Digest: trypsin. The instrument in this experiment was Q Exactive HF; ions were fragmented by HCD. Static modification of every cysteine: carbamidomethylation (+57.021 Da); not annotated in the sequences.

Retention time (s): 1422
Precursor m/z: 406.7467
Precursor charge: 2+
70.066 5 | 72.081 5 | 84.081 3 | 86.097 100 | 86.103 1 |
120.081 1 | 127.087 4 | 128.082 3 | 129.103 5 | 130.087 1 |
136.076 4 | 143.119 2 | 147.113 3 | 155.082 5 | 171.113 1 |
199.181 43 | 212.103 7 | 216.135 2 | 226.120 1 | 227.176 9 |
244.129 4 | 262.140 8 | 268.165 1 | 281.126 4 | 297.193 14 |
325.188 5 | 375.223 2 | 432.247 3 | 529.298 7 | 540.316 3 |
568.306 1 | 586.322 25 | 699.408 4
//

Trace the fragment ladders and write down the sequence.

Taking the precursor at m/z 406.7467 with its charge of 2+, we get a neutral mass of 811.479 Da.

With water plus a proton (19.018) as the starting point, the y ladder from the C-terminus reads:
y1 147.113: +128.095 = K
y2 262.140: +115.027 = a mass that would fit D
y3 375.223: +113.083 = L/I
y4 432.247: +57.024 = G
y5 529.298: +97.051 = P
y6 586.322: +57.024 = G
y7 699.408: +113.086 = L/I
The last y ion falls 113.08 short of MH+, which corresponds to L/I

Partial sequence: LLGPGL{115.027}K. L = Leu or Ile.

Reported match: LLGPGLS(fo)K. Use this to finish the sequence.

115.027 = S(fo) (calculated 115.027)
Peptide mass: 811.480 Da (calculated).

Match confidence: 90%
Assignments: 86.097 L/I immonium; 199.181 a2+; 586.322 y6+; 227.176 b2+; 262.140 y2+; 212.103 internal GPG; 529.298 y5+; 325.188 internal LGPG; 70.066 P immonium; 129.103 y1-H2O+; 155.082 internal GP; 127.087 internal GP-CO; 699.408 y7+; 244.129 y2-H2O+; 432.247 y4+; 84.081 K-NH3 immonium; 147.113 y1+; 375.223 y3+; 143.119 internal LG-CO; 130.087 y1-NH3+; 171.113 internal LG; 268.165 internal LGP; 568.306 y6-H2O+